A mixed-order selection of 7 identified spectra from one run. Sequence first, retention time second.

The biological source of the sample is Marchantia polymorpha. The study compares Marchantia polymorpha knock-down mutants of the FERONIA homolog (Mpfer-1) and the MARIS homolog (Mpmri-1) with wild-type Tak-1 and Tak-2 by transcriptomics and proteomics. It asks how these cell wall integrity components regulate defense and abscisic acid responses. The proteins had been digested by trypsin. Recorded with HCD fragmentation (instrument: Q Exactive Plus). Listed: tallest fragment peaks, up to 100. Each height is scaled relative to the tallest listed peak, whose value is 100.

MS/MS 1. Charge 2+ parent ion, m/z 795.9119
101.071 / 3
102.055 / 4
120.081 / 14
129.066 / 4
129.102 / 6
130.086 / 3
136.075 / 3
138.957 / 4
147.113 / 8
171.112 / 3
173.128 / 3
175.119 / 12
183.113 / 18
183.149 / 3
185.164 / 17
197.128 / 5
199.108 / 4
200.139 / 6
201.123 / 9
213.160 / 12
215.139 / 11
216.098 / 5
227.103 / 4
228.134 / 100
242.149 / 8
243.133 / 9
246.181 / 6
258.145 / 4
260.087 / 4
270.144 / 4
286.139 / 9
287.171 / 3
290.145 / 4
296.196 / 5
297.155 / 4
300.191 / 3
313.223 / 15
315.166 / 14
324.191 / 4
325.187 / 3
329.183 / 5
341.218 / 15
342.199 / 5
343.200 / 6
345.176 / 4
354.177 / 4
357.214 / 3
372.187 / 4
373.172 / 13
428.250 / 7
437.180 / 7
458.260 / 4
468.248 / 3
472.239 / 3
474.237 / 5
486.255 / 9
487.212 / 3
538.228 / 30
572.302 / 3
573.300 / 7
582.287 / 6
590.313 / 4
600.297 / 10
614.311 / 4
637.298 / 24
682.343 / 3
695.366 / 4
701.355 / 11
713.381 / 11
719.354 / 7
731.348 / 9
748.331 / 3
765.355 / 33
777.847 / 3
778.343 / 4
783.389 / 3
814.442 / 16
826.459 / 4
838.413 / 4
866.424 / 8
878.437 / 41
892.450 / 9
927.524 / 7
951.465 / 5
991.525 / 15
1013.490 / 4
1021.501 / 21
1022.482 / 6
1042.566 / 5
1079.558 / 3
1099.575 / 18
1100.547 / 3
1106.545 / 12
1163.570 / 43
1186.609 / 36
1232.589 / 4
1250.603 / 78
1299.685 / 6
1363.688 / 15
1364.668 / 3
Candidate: GAVISGDILQVTM(ox)DR, probability 0.99
Labelled peaks:
101.071 a2
129.066 b2
171.112 int AV
173.128 int IS-CO
175.119 y1
183.113 int IS-H2O
185.164 int VI-CO
200.139 a3
201.123 int IS
213.160 int VI
228.134 b3
242.149 int LQ
258.145 int ISG
260.087 int SGD
290.145 y2
300.191 int VIS
313.223 a4
329.183 int QVT
341.218 b4
342.199 int DIL
357.214 int VISG
373.172 int ISGD
428.250 b5
437.180 y3
538.228 y4
572.302 a7
573.300 y5-CH4SO
582.287 y10++
600.297 b7
637.298 y5
682.343 y12++
695.366 b8-H2O
701.355 y6-CH4SO
713.381 b8
748.331 y6-NH3
765.355 y6
814.442 y7-CH4SO
826.459 b9
878.437 y7
927.524 y8-CH4SO
991.525 y8
1099.575 y10-CH4SO
1106.545 y9
1163.570 y10
1186.609 y11-CH4SO
1232.589 y11-H2O
1250.603 y11
1299.685 y12-CH4SO
1363.688 y12
Further peaks fit a co-eluting peptide: DGLMATHDEDTANFFENTEVK, charge 3, m/z 795.35; its peaks: y1 147.113, y2 246.181, b3 286.139, y5 590.313, y6 719.354, y7 866.424, y8 1013.490
RT: 80.1 min

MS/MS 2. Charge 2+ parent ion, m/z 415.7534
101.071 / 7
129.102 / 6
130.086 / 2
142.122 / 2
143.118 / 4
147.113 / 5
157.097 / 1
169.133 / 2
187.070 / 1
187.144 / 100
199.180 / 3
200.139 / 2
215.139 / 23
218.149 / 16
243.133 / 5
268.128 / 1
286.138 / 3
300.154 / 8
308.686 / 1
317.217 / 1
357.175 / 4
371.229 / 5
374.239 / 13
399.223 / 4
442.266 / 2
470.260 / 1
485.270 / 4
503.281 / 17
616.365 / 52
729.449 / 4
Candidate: TLIEGVAK, probability 0.99
Labelled peaks:
129.102 y1-H2O
130.086 y1-NH3
147.113 y1
157.097 int GV
187.070 int EG
187.144 a2
200.139 y2-H2O
215.139 b2
218.149 y2
243.133 int IE
268.128 int EGV-H2O
286.138 int EGV
300.154 int IEG
308.686 y6++
317.217 y3
357.175 int EGVA
374.239 y4
399.223 int IEGV
485.270 y5-H2O
503.281 y5
616.365 y6
729.449 y7
RT: 39.8 min

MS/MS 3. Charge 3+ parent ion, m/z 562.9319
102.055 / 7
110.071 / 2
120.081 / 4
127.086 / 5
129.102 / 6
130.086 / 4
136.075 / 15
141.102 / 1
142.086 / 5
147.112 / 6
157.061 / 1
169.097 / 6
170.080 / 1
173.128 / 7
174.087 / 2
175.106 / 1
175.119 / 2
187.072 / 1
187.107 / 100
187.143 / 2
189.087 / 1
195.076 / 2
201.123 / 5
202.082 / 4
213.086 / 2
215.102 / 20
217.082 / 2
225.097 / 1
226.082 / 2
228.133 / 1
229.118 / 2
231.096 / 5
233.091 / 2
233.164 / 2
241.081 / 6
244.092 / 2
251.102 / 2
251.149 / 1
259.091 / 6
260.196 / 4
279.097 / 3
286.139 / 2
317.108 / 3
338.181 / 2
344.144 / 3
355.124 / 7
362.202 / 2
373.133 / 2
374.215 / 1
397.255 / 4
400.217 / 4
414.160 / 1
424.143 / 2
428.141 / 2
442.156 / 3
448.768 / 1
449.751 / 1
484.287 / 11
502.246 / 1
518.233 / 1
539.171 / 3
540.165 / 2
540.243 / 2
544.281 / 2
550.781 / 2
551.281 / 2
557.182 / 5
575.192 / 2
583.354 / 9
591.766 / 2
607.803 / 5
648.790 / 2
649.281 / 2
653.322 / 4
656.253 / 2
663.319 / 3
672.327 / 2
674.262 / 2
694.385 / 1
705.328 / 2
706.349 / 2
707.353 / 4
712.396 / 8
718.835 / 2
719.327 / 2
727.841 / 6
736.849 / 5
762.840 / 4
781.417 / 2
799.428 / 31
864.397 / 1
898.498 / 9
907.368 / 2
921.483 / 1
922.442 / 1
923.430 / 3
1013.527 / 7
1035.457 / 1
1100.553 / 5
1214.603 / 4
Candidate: DVEENSDVSEVSHLK, probability 0.99
Labelled peaks:
102.055 immonium E
110.071 immonium H
129.102 y1-H2O
130.086 y1-NH3
147.112 y1
174.087 int NS-CO
187.107 a2
189.087 int SE-CO
201.123 int VE-CO
202.082 int NS
215.102 b2
217.082 int SE
225.097 int SH
226.082 int EN-H2O
229.118 int VE
231.096 int EE-CO
241.081 int EE-H2O
244.092 int EN
251.149 int HL
259.091 int EE
260.196 y2
317.108 int NSD
338.181 int SHL
344.144 b3
355.124 int EEN-H2O
373.133 int EEN
397.255 y3
400.217 y7++
449.751 y8++
484.287 y4
550.781 y10++
551.281 y10++ iso1
583.354 y5
607.803 y11++
656.253 b6-H2O
663.319 y12-H2O++
672.327 y12++
674.262 b6
694.385 y6-H2O
712.396 y6
727.841 y13-H2O++
736.849 y13++
781.417 y7-H2O
799.428 y7
898.498 y8
1013.527 y9
1100.553 y10
1214.603 y11
RT: 50.7 min

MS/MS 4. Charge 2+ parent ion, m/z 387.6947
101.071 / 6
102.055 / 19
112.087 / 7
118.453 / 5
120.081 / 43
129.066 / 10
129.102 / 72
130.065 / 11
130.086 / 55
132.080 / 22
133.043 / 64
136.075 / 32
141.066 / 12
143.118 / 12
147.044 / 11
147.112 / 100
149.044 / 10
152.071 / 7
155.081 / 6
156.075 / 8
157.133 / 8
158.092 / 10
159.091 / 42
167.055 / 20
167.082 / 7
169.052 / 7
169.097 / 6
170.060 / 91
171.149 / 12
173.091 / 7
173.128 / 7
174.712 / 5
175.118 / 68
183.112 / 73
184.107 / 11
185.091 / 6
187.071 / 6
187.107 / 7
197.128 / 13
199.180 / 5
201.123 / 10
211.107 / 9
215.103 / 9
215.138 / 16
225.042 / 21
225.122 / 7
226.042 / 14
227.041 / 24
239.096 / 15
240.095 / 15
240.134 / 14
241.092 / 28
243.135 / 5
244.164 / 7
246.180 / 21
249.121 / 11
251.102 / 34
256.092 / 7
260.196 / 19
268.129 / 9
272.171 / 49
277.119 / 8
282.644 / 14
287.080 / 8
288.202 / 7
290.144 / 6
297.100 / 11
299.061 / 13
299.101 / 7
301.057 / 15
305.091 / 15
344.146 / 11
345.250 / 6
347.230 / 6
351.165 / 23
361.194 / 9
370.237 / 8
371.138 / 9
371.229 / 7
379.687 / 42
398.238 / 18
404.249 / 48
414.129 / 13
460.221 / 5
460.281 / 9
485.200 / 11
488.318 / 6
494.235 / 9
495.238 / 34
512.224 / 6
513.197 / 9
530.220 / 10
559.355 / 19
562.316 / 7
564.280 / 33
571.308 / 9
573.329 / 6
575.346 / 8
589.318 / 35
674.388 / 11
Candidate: (pyro)-QVC(cam)GSLK, probability 0.98
Labelled peaks:
101.071 immonium Q
129.102 y1-H2O
130.086 y1-NH3
133.043 immonium C(cam)
147.112 y1
183.112 a2
211.107 b2
260.196 y2
282.644 y5++
287.080 int C(cam)GS-H2O
305.091 int C(cam)GS
347.230 y3
371.138 b3
404.249 y4
564.280 y5
RT: 36.6 min

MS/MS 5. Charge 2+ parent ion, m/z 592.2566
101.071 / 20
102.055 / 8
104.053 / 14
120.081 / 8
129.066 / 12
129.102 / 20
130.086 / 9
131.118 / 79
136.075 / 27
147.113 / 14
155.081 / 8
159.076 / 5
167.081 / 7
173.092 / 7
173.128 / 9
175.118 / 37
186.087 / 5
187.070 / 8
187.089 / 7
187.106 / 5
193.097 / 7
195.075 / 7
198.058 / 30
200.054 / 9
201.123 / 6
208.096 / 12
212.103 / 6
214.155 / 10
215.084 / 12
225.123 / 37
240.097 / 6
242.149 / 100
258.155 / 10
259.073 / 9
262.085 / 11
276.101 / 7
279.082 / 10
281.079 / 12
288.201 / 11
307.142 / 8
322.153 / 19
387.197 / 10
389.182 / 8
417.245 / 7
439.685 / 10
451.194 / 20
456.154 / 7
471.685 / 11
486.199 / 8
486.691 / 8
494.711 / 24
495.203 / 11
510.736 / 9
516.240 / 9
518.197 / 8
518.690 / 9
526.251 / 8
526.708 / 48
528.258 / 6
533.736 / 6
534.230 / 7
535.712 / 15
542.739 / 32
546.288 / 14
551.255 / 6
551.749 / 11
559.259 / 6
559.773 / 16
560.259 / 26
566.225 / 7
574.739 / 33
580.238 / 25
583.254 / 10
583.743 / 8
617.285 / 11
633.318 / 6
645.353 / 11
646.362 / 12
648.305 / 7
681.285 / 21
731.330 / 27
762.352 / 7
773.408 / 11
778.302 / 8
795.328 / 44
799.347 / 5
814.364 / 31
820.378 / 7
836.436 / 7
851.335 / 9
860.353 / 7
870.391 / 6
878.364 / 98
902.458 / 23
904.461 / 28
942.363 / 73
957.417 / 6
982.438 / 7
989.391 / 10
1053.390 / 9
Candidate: LQM(ox)NTEEM(ox)R, probability 0.99
Labelled peaks:
101.071 immonium Q
102.055 immonium E
104.053 immonium M
175.118 y1
214.155 a2
225.123 b2-NH3
242.149 b2
258.155 y2-CH4SO
322.153 y2
387.197 y3-CH4SO
389.182 b3
439.685 y7-CH4SO++
451.194 y3
471.685 y7++
486.199 b4-NH3
516.240 y4-CH4SO
526.708 y8-H2O++
535.712 y8++
560.259 precursor-CH4SO++
580.238 y4
583.254 precursor-H2O++
583.743 precursor-NH3++
617.285 y5-CH4SO
681.285 y5
731.330 y6-CH4SO
778.302 y6-NH3
795.328 y6
878.364 y7-CH4SO
942.363 y7
1053.390 y8-NH3
RT: 40.6 min

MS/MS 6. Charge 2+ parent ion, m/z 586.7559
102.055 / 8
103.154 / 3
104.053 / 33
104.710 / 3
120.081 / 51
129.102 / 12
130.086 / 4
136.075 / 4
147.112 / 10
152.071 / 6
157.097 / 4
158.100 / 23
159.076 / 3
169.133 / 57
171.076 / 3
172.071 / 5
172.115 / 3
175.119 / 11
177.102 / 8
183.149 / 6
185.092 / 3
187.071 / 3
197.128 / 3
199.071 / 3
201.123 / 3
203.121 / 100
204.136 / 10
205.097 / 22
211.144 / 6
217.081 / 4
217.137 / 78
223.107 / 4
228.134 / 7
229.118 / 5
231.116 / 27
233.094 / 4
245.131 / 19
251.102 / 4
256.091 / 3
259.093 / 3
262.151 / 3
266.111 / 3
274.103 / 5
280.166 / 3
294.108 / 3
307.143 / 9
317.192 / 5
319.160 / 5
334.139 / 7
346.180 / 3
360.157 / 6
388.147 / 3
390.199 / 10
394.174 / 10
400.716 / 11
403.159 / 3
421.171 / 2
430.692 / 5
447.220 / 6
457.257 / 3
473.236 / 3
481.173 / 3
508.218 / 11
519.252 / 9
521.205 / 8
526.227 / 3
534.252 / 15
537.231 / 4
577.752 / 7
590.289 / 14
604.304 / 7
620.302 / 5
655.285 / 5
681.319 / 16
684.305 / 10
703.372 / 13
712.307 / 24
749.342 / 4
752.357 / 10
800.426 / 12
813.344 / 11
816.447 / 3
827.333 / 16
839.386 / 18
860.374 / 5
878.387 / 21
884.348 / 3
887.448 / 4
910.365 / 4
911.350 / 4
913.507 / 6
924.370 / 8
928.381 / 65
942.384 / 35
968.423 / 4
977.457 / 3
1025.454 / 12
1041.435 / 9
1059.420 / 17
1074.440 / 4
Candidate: MVEEFM(ox)ADGK, probability 0.90
Labelled peaks:
102.055 immonium E
104.053 immonium M
120.081 immonium F
129.102 y1-H2O
130.086 y1-NH3
147.112 y1
203.121 a2
204.136 y2
231.116 b2
319.160 y3
334.139 y6-NH3++
360.157 b3
390.199 y4
473.236 y5-CH4SO
481.173 int FM(ox)AD
537.231 y5
577.752 precursor-H2O++
620.302 y6-CH4SO
684.305 y6
749.342 y7-CH4SO
813.344 y7
878.387 y8-CH4SO
924.370 y8-H2O
942.384 y8
977.457 y9-CH4SO
RT: 40.9 min

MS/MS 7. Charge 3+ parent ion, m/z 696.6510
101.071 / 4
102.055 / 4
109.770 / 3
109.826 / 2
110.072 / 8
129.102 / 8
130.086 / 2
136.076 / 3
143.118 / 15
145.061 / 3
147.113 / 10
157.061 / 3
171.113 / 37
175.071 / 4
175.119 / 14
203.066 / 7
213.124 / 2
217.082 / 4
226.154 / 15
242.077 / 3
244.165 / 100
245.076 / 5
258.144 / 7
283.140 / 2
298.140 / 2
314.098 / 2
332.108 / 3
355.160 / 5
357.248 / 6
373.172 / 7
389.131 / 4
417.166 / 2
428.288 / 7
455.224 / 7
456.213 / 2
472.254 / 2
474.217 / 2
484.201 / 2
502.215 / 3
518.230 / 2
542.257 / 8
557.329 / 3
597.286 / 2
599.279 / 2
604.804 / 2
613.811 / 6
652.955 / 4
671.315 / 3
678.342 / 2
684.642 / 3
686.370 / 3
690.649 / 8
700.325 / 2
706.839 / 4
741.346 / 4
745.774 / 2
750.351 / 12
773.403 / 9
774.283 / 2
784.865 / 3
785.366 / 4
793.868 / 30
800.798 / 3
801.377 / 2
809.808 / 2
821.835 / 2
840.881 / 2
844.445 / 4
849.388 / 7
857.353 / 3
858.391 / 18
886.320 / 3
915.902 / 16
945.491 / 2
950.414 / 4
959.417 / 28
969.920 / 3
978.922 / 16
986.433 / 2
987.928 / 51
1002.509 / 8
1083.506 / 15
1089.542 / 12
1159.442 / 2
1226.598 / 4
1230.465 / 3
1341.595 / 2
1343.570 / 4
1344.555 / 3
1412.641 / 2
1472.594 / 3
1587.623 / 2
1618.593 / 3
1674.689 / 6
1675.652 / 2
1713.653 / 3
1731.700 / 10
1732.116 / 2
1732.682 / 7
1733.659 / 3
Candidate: LGSDESSADHSGTASEEALPK, probability 0.99
Labelled peaks:
102.055 immonium E
110.072 immonium H
129.102 y1-H2O
130.086 y1-NH3
143.118 a2
145.061 int GS
147.113 y1
157.061 int SS-H2O
171.113 b2
175.071 int SS
203.066 int SD
217.082 int ES
226.154 y2-H2O
244.165 y2
245.076 int DE
258.144 b3
314.098 int SDE-H2O
332.108 int SDE
355.160 b4-H2O
357.248 y3
373.172 b4
389.131 int GSDE
428.288 y4
474.217 a5
484.201 b5-H2O
502.215 b5
557.329 y5
604.804 y12-H2O++
671.315 y13++
686.370 y6
690.649 precursor-H2O+++
706.839 y14++
741.346 y15-H2O++
750.351 y15++
773.403 y7
784.865 y16-H2O++
785.366 y16-H2O++ iso1
793.868 y16++
844.445 y8
849.388 y17-H2O++
857.353 b18-H2O++
858.391 y17++
915.902 y18++
945.491 y9
950.414 y19-H2O++
959.417 y19++
978.922 y20-H2O++
987.928 y20++
1002.509 y10
1089.542 y11
1226.598 y12
1731.700 b18
RT: 39.4 min